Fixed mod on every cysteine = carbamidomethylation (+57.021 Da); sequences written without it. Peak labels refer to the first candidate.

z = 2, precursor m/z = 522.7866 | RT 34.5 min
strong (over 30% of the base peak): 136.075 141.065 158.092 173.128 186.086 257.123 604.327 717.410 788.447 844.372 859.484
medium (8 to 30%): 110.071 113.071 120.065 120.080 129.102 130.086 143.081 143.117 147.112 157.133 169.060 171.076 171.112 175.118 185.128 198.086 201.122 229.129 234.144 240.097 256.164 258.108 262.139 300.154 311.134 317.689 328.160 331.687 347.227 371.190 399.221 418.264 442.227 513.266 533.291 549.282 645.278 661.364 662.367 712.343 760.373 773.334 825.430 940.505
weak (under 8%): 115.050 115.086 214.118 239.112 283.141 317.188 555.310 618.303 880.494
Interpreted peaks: 158.09 a2, 186.09 b2, 859.48 y8, 418.26 y4, 234.14 y2, 129.10 y1-H2O, 147.11 y1, 399.22 int AVDL, 442.23 int VDLN, 513.27 b5, 169.06 b2-NH3, 130.09 y1-NH3
Peptide candidates:
1. NAVDLNIASK, 98%
Modifications: none; Elemental formula: C44H77N13O16; Calculated mass: 1043.5611 Da; Error: -2.4 ppm; Matched intensity: 31%; Cleavages seen: 5 of 9; From protein: RNA-directed DNA polymerase (LOC116288951, A0A6P8H849); Protein positions: 168-177; Observed mass: 1043.559 Da; Order not shown by the fragments: N1-A2, V3-L5, I7-A8

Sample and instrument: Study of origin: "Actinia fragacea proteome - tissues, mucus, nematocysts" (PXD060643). Sample origin: Actinia fragacea. SDT lysis with sonication (tissues homogenised), FASP with trypsin digestion, C18 desalting; nano-LC-MS/MS on PepMap C18 column, Q Exactive HF, positive mode, data-dependent top-15 acquisition. Sample details: extract: SDT buffer protein extract, trypsin digest. Enzyme: trypsin. These are HCD spectra acquired on Q Exactive HF.